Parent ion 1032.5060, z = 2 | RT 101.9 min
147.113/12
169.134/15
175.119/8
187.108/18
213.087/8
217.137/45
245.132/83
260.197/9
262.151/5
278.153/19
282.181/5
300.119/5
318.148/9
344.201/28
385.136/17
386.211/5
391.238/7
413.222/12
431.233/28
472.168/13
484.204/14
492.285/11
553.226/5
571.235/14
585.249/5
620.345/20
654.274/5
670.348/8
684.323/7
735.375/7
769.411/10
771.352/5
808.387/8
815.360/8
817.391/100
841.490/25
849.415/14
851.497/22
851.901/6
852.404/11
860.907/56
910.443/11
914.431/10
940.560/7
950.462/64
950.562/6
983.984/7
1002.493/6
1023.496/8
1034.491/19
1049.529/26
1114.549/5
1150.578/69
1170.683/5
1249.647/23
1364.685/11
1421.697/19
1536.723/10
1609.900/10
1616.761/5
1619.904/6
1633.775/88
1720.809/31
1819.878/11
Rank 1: IMVSPDGDVTVTNDGATIMK
Assignment confidence: confident, 99%
Molecular formula: C86H146N22O32S2
Monoisotopic mass: 2062.9915 Da
Explained intensity: 81%
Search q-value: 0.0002
Measured neutral mass: 2062.997 Da
Fragment assignments:
147.113/12 y1+
169.134/15 ?
175.119/8 ?
187.108/18 int. VS
213.087/8 int. PD
217.137/45 a2+
245.132/83 b2+
260.197/9 ?
262.151/5 ?
278.153/19 y2+
282.181/5 ?
300.119/5 int. SPD
318.148/9 int. MVS
344.201/28 b3+
385.136/17 int. PDGD
386.211/5 ?
391.238/7 y3+
413.222/12 b4-H2O+
431.233/28 b4+
472.168/13 ?
484.204/14 int. PDGDV
492.285/11 y4+
553.226/5 ?
571.235/14 ?
585.249/5 int. PDGDVT
620.345/20 y6+
654.274/5 ?
670.348/8 ?
684.323/7 ?
735.375/7 y7+
769.411/10 ?
771.352/5 ?
808.387/8 y16-H2O++
815.360/8 b8+
817.391/100 y16++
841.490/25 ?
849.415/14 y8+
851.497/22 ?
851.901/6 y17-H2O++
852.404/11 y17-H2O++ 13C
860.907/56 y17++
910.443/11 y18++
914.431/10 b9+
940.560/7 ?
950.462/64 y9+
950.562/6 ?
983.984/7 ?
1002.493/6 ?
1023.496/8 p-H2O++
1034.491/19 ?
1049.529/26 y10+
1114.549/5 b11+
1150.578/69 y11+
1170.683/5 ?
1249.647/23 y12+
1364.685/11 y13+
1421.697/19 y14+
1536.723/10 y15+
1609.900/10 ?
1616.761/5 y16-NH3+
1619.904/6 ?
1633.775/88 y16+
1720.809/31 y17+
1819.878/11 y18+

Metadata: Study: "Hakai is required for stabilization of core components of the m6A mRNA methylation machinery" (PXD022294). The analysed material came from Drosophila melanogaster. The study asks how the E3 ubiquitin ligase Hakai contributes to the m6A mRNA methyltransferase complex in Drosophila S2R+ cells. Proteome analyses compared Hakai-depleted cells with lacZ dsRNA control cells using SILAC forward and reverse label swaps, and label-free proteomes were acquired for control knockdowns. Conditions of this sample: strain: S2R+; material: cells; silac mix: Hakai knockdown (heavy) vs lacZ control knockdown (light), forward. The digesting enzyme was trypsin. Spectra were recorded on Q Exactive Plus using HCD fragmentation.